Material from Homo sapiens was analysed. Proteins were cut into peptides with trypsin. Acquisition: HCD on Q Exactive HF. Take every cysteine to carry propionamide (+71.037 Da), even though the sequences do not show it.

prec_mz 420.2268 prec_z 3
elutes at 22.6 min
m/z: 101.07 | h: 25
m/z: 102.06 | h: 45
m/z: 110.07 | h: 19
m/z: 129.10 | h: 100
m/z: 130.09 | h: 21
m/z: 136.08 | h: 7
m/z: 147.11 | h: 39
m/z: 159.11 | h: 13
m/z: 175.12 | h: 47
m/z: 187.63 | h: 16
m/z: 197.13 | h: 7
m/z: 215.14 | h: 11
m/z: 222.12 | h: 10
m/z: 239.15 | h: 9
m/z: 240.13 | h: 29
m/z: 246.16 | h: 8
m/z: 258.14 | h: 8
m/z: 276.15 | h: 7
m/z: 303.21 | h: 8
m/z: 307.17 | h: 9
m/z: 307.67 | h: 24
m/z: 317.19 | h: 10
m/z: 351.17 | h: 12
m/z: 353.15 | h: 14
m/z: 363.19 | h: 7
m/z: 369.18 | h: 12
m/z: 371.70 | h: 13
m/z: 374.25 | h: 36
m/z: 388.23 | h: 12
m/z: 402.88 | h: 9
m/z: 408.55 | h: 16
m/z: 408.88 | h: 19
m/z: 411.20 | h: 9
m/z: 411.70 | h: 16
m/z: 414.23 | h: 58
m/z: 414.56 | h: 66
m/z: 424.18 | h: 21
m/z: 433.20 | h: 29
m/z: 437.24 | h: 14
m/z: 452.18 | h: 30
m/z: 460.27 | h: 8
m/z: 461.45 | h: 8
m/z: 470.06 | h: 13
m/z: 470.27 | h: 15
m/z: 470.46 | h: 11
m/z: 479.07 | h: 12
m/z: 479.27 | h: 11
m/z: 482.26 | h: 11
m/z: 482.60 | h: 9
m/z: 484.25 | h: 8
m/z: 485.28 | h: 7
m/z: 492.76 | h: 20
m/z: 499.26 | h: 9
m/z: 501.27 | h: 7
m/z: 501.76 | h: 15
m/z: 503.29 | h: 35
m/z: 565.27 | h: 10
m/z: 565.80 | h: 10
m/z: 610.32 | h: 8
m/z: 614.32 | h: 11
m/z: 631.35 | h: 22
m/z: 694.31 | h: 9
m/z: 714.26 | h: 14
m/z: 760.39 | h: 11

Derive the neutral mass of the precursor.
With 1.00728 as the proton mass, (m/z − 1.00728) × 3 = 1257.659 Da.

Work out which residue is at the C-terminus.
R, that is, arginine.

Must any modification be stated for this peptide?
Nope.

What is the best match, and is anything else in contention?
{"QKELEQEAKR": 0.90}

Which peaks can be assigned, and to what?
175.12 (y1), 303.21 (y2), 374.25 (y3), 187.63 (y3 2+), 503.29 (y4), 631.35 (y5), 760.39 (y6), 437.24 (y7 2+), 501.76 (y8 2+), 485.28 (y4-H2O), 614.32 (y5-NH3), 307.17 (y5-H2O 2+), 371.70 (y6-H2O 2+), 492.76 (y8-H2O 2+), 239.15 (b2-H2O), 240.13 (b2-NH3), 369.18 (b3-NH3), 482.26 (b4-NH3), 610.32 (b5-H2O), 101.07 (a1), 414.23 (prec-H2O 3+), 414.56 (prec-NH3 3+), 258.14 (internal KE), 102.06 (immonium E)

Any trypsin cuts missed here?
No cut occurred after K2 and K9, so the count is 2.

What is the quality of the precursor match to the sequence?
Since the calculated m/z is 420.2298, the error works out to -7.3 ppm.

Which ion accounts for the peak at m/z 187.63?
m/z 187.63 corresponds to y3 2+, i.e. the last 3 residues (AKR), charge 2+.

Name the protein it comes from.
Microfibrillar-associated protein 1 (MFAP1, P55081), residues 222 to 231.